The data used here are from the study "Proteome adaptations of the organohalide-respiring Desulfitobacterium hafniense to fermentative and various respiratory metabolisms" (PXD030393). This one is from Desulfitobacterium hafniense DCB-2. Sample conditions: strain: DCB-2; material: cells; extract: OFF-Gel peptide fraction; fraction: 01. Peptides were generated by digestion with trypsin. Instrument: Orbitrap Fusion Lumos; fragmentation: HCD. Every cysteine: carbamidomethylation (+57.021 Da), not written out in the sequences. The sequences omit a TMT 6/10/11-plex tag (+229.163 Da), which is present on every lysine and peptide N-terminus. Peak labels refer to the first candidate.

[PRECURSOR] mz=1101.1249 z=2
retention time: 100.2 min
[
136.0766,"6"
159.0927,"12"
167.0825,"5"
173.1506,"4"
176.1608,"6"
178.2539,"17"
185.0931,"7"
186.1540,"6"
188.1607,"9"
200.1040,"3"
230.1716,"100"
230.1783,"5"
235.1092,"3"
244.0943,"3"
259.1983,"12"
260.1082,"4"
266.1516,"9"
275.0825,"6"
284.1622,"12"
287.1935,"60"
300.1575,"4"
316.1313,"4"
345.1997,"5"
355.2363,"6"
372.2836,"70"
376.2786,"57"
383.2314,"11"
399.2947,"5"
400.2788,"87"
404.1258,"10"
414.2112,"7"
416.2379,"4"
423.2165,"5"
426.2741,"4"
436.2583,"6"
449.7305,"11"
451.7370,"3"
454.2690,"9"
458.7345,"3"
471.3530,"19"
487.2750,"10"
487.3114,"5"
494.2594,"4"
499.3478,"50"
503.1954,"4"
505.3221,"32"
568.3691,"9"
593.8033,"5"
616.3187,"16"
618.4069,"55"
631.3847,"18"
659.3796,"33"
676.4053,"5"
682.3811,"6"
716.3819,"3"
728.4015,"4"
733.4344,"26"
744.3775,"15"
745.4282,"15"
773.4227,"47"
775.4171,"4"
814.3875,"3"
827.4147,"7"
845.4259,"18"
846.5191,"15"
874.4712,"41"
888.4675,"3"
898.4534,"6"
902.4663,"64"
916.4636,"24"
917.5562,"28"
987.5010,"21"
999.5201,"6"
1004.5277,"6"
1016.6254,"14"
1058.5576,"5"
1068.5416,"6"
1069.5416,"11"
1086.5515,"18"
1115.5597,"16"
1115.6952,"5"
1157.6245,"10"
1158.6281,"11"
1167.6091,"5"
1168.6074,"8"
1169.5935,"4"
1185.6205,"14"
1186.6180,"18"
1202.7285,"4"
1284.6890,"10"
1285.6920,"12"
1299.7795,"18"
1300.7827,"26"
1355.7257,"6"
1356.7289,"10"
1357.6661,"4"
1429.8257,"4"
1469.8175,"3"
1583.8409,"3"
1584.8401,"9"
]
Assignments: 230.17 = whole tag; 400.28 = b2; 372.28 = a2; 902.47 = b6; 287.19 = b1; 376.28 = y1; 618.41 = y3; 499.35 = b3; 773.42 = b5; 874.47 = a6; 659.38 = b4; 505.32 = y2; 917.56 = y6; 733.43 = y4; 1300.78 = y10 isotope; 471.35 = a3; 1299.78 = y10; 1086.55 = b8; 1186.62 = b9 isotope; 631.38 = a4; 745.43 = a5; 846.52 = y5; 1185.62 = b9; 1016.63 = y7; 1285.69 = b10 isotope; 284.16 = int. PSV; 259.20 = a1; 1158.63 = a9 isotope; 383.23 = int. PSVV; 404.13 = int. CNE; 1284.69 = b10; 1356.73 = b11 isotope; 1157.62 = a9; 266.15 = int. PSV-18; 454.27 = int. PSVVA; 185.09 = int. PS; 1068.54 = b8-18; 275.08 = int. CN; 1355.73 = b11; 999.52 = b7; 167.08 = int. PS-18; 1058.56 = a8; 1115.70 = y8; 487.31 = y2-18; 1167.61 = b9-18; 300.16 = int. AID; 503.20 = int. VCNE; 260.11 = int. VC; 1202.73 = y9; 1583.84 = b13; 244.09 = int. NE
Rank 1: GIVCNEPSVVAIDIEK
Match probability: 99%
Mods: only the fixed ones; Mass error: +7.9 ppm; Backbone bonds with an ion: 15 of 15; From protein: Cell shape-determining protein MreB (mreB, B8FVF4); Residues: 24-39; Species: Desulfitobacterium hafniense; Neutral mass: 2200.235 Da; Residues whose order the peaks leave open: none